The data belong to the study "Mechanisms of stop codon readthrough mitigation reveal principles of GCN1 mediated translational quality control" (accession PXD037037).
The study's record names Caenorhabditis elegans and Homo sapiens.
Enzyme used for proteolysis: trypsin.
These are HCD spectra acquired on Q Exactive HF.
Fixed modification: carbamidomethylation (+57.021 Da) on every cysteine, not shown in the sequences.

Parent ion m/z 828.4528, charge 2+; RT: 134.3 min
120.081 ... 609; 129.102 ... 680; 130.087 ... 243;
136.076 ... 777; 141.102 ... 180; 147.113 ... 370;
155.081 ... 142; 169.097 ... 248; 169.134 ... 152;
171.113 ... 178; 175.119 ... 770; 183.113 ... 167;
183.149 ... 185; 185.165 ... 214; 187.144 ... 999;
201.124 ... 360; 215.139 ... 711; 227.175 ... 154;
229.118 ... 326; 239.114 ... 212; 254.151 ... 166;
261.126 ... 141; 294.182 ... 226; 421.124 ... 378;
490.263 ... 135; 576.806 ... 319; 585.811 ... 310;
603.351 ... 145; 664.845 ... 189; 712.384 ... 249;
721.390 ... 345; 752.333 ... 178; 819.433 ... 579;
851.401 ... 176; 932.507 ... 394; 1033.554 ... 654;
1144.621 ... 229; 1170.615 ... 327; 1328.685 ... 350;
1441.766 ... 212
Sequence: TILGTHTLSEILSDR 0.99
Mods: none | Molecular formula: C71H122N20O25 | Theoretical neutral mass: 1654.8890 Da | Precursor mass error: +1.2 ppm | Explained intensity: 54% | Protein match: Stomatin-1 (sto-1, Q19200) | Protein positions: 162-176 | Order not fixed by the main ion series: T1-I2, G4-T5, L8-E10, L12-D14
Peak labels: a2 (187.144), y1 (175.119), b2 (215.139), y9 (1033.554), y8 (932.507), int LS (201.124), y12 (1328.685), y13^2+ (721.390), y10 (1170.615), y10-H2O^2+ (576.806), y10^2+ (585.811), y13-H2O^2+ (712.384), int TH (239.114), y13 (1441.766), y12^2+ (664.845), int LG (171.113), int LS-H2O (183.113), int IL (227.175), y5 (603.351), y4 (490.263)